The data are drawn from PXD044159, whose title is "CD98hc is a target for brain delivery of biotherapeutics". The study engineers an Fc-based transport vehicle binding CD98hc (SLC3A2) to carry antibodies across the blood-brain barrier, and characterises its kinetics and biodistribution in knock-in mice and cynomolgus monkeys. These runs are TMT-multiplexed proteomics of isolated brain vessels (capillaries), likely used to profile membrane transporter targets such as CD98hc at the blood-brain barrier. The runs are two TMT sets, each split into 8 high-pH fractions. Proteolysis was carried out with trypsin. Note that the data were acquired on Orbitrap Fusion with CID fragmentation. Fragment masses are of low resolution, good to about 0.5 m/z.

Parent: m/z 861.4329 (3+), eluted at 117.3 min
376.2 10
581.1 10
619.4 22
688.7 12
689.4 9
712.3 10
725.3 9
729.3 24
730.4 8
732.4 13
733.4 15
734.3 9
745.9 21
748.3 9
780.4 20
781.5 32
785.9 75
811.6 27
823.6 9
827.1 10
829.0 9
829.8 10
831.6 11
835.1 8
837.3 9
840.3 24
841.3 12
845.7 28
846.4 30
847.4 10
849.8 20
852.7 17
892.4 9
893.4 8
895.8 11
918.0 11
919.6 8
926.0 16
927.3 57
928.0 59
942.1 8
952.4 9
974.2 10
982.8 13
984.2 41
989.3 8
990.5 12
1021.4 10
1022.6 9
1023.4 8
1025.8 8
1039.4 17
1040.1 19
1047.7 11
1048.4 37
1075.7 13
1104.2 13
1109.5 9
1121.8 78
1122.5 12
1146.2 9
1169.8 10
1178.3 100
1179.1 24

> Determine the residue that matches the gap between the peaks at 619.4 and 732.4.
Difference 113.0, in line with leucine or isoleucine (L/I) (residue mass 113.1).

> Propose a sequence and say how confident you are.
NILM(ox)QLYEANSEHAGYLNEK(tmt) (almost certain, 99%)

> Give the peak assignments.
y1 (376.2); y3 (619.4); b6-NH3 or b12++ (712.3); b6 (729.3); b6 isotope (730.4); y4 (732.4); y11++ (745.9); y17+++ (748.3); b13++ (780.4); y12++ (781.5); y18+++ (785.9); b7 (892.4); b16++ (926.0); y14++ (927.3); y6 (952.4); b17++ (982.8); y15++ (984.2); b8 (1021.4); y16++ (1048.4); b19++ (1104.2); y17++ (1121.8); y18++ (1178.3)

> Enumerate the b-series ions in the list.
b6, b7, b8, b13, b16, b17 and b19.

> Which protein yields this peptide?
SPARC-like protein 1 (SPARCL1, Q14515), residues 533 to 552.

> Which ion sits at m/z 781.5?
What appears at m/z 781.5 is y12++, namely the last 12 residues (ANSEHAGYLNEK), charge 2+.

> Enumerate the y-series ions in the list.
y1, y3, y4, y6, y11, y12, y14, y15, y16, y17 and y18.